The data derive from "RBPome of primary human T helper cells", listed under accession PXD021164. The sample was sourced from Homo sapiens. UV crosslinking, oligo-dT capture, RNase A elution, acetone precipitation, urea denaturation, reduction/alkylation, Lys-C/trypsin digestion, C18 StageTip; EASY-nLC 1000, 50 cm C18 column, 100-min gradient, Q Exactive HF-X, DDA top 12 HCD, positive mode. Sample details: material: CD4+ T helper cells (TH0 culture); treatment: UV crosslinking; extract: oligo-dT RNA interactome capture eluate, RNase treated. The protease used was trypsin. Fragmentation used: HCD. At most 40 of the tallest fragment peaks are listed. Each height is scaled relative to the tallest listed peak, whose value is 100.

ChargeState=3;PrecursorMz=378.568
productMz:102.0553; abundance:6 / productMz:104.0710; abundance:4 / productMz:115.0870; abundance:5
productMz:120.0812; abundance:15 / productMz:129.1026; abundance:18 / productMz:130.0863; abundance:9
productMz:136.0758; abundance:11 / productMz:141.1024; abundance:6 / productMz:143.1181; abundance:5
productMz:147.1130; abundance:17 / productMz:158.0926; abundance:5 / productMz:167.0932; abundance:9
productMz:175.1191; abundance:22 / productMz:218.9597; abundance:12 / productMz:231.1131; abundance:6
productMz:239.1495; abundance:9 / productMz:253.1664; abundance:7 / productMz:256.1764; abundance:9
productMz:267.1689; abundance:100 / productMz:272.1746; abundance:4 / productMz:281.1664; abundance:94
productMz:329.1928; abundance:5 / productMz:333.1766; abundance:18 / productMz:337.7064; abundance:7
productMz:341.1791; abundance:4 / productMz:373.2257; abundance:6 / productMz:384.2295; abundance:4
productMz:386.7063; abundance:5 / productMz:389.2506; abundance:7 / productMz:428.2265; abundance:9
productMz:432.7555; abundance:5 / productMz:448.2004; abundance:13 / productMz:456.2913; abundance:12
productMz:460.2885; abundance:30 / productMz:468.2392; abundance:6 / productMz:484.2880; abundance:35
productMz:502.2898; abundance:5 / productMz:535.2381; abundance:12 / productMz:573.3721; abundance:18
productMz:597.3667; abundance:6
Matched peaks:
* 175.1191 = y1
* 389.2506 = y3
* 460.2885 = y4
* 573.3721 = y5
* 384.2295 = y6++
* 432.7555 = y7++
* 281.1664 = b4++
* 337.7064 = b5++
* 373.2257 = b6++
* 158.0926 = y1-NH3
* 502.2898 = y8-NH3++
* 253.1664 = b2-NH3
* 329.1928 = b5-NH3++
Rank 1: IRPH[Carbamidomethyl]IATLR [probable, 90%]
From protein: Pumilio homolog 1 (PUM1, Q14671)
Residues: 1144-1152